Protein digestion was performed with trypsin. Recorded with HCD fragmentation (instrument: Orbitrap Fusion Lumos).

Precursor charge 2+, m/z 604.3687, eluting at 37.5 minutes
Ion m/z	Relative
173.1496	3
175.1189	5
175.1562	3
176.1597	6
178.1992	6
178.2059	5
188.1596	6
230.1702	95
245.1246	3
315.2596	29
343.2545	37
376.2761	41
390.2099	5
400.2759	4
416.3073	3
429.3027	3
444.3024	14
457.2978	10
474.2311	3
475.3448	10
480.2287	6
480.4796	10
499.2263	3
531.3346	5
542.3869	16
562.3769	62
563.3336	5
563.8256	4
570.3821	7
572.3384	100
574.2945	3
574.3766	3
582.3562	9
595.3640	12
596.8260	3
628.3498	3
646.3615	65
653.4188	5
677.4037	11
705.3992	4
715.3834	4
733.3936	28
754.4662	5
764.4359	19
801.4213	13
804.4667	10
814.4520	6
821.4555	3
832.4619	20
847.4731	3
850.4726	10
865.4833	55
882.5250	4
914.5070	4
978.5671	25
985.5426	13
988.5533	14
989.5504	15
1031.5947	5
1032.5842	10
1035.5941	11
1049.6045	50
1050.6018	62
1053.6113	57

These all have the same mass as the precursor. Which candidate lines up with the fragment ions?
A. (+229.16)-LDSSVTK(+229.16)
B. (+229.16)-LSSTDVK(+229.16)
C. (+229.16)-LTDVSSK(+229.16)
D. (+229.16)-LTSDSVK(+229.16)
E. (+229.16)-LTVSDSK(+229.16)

D
b and y ions matched: 4 for A, 6 for B, 6 for C, 12 for D and 6 for E.

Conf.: 99%
Assigned peaks:
mz,ion
230.1702,intact tag
315.2596,a1
343.2545,b1
376.2761,y1
416.3073,a2
444.3024,b2
475.3448,y2
531.3346,b3
562.3769,y3
595.3640,precursor-H2O 2+
628.3498,b4-H2O
646.3615,b4
677.4037,y4
705.3992,a5
715.3834,b5-H2O
733.3936,b5
764.4359,y5
804.4667,a6
814.4520,b6-H2O
832.4619,b6
847.4731,y6-H2O
865.4833,y6